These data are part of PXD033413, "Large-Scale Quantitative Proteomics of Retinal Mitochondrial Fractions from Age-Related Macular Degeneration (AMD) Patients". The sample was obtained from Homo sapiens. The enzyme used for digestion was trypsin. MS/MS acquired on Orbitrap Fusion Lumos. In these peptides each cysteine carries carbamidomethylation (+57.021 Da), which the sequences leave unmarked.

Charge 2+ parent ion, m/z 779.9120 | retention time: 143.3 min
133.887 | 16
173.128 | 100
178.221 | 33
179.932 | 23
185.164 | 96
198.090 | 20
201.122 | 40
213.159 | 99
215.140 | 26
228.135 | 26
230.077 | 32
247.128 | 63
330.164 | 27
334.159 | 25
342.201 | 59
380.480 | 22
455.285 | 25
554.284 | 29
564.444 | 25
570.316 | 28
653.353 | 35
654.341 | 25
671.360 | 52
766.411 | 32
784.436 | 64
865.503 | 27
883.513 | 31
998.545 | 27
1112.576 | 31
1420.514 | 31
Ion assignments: 247.128 = y2, 334.159 = y3, 213.159 = b2, 342.201 = b3, 455.285 = b4, 570.316 = b5, 671.360 = b6, 784.436 = b7, 883.513 = b8, 998.545 = b9, 1112.576 = b10, 653.353 = b6-H2O, 865.503 = b8-H2O, 185.164 = a2, 173.128 = int LS-CO, 201.122 = int LS, 215.140 = int TL, 228.135 = int NL, 230.077 = int DN, 330.164 = int LDT
Proposed sequence: VLELDTLVDNLSID
Reliability: 99%
Next best: n/a
Modified residues: none; Monoisotopic mass: 1557.8138 Da; Backbone bonds with an ion: 11 of 13; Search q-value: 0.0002; Organism: Homo sapiens; Peptide ends: one end was not made by the enzyme